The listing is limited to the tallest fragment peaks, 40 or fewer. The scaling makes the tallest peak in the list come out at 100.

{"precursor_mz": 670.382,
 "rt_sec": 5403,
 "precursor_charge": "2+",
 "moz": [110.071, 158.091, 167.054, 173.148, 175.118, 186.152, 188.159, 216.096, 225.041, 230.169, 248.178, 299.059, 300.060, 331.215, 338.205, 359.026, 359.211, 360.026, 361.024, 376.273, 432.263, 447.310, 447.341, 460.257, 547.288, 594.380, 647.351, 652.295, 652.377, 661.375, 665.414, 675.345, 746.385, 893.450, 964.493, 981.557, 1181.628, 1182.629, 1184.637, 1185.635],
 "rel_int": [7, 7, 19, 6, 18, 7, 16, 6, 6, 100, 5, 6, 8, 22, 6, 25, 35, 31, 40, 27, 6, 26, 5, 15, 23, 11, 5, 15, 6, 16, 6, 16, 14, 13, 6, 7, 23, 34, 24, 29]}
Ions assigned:
230.169,intact tag
331.215,a1
359.211,b1
376.273,y1
432.263,a2
447.310,y2
460.257,b2
547.288,b3
594.380,y3
647.351,a4
661.375,precursor-18^2
665.414,y4
675.345,b4
746.385,b5
893.450,b6
964.493,b7
981.557,y7
Peptide: [TMT6plex]-ETSQAFAK[TMT6plex]
Probability: 0.99
PTMs: a TMT 6/10/11-plex tag on the N-terminus and a TMT 6/10/11-plex tag on K8; Monoisotopic mass: 1338.7549 Da; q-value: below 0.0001; Measured neutral mass: 1338.749 Da

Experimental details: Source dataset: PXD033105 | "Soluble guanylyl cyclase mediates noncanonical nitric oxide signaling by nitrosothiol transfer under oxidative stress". Species in the dataset: Mus musculus and Rattus norvegicus. Proteolysis: trypsin. Instrument of acquisition: Q Exactive HF.